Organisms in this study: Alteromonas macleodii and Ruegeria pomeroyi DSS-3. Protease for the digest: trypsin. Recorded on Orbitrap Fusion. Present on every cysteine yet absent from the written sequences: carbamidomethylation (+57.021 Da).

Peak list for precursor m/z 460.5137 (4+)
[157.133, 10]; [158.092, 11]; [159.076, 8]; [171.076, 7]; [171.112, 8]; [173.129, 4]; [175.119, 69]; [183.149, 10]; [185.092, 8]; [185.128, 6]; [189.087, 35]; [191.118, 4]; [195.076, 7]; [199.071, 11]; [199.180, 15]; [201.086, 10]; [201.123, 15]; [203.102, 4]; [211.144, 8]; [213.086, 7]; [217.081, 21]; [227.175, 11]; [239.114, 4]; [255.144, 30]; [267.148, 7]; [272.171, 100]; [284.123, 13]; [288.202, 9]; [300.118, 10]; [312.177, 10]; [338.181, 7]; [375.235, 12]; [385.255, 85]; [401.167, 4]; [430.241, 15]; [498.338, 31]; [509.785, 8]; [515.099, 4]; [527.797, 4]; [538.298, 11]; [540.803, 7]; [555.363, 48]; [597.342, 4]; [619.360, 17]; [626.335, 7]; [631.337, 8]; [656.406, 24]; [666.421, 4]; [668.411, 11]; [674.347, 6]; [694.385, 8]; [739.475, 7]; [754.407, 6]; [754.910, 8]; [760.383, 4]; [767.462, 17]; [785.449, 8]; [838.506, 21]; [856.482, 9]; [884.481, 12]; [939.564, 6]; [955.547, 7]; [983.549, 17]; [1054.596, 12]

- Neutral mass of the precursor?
  1838.026 Da. Working: subtract the proton mass 1.00728 from the m/z, then multiply by 4.

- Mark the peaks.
  175.12 -> y1; 272.17 -> y2; 385.26 -> y3; 498.34 -> y4; 555.36 -> y5; 656.41 -> y6; 785.45 -> y7; 856.48 -> y8; 955.55 -> y9; 217.08 -> b2; 674.35 -> b6; 884.48 -> b8; 983.55 -> b9; 1054.60 -> b10; 527.80 -> b10++; 158.09 -> y1-NH3; 255.14 -> y2-NH3; 199.07 -> b2-H2O; 300.12 -> b3-H2O; 401.17 -> b4-H2O; 189.09 -> a2; 159.08 -> TG internal; 171.11 -> VA internal; 173.13 -> TV-CO internal; 183.15 -> PI-CO internal; 185.09 -> TT-H2O internal; 199.18 -> LL-CO internal; 201.09 -> AE internal; 201.12 -> TV internal; 203.10 -> TT internal; 211.14 -> PI internal; 227.18 -> LL internal

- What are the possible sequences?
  {"DTTTVRPIVAETGLLPR": "99%"}

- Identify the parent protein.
  Polyribonucleotide nucleotidyltransferase (pnp, Q5LN23, Ruegeria pomeroyi), residues 323 to 339.

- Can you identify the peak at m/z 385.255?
  mz=385.255; ion=y3; description=the last 3 residues (LPR), charge 1+

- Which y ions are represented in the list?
  y1, y2, y3, y4, y5, y6, y7, y8 and y9.